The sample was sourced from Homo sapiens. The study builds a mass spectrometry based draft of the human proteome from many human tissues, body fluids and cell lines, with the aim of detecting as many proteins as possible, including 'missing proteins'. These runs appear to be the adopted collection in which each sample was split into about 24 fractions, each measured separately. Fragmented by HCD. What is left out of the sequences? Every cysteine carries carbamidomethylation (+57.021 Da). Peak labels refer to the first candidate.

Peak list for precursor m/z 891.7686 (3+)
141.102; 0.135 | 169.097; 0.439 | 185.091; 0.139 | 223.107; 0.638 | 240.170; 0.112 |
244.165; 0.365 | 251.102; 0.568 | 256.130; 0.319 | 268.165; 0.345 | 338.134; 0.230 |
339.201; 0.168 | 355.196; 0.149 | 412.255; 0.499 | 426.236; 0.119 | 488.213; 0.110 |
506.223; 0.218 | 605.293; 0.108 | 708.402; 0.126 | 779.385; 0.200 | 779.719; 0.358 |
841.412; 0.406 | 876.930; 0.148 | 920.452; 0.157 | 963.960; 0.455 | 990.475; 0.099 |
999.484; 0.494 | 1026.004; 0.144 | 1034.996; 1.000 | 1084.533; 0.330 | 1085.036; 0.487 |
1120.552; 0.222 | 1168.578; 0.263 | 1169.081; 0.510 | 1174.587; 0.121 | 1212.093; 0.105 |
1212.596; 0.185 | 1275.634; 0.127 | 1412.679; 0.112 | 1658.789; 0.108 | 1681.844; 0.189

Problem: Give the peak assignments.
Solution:
244.165: y2
412.255: y4
708.402: y8
1412.679: y14
841.412: y17 2+
876.930: y18 2+
920.452: y19 2+
963.960: y20 2+
999.484: y21 2+
1034.996: y22 2+
1084.533: y23 2+
1168.578: y25 2+
779.385: y25 3+
1212.093: y26 2+
251.102: b2
338.134: b3
506.223: b5
605.293: b6
990.475: y21-H2O 2+
1026.004: y22-H2O 2+
488.213: b5-H2O
223.107: a2
141.102: internal PA-CO
169.097: internal PA
185.091: internal SP
256.130: internal SPA
268.165: internal PAV
339.201: internal PAVA
355.196: internal SPAV
779.719: y25 3+ isotope
1085.036: y23 2+ isotope
1169.081: y25 2+ isotope
1212.596: y26 2+ isotope

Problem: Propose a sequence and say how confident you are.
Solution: SYSPAVAASSAPATHTSYSEGPAAPAPK
Confidence in the match: 99%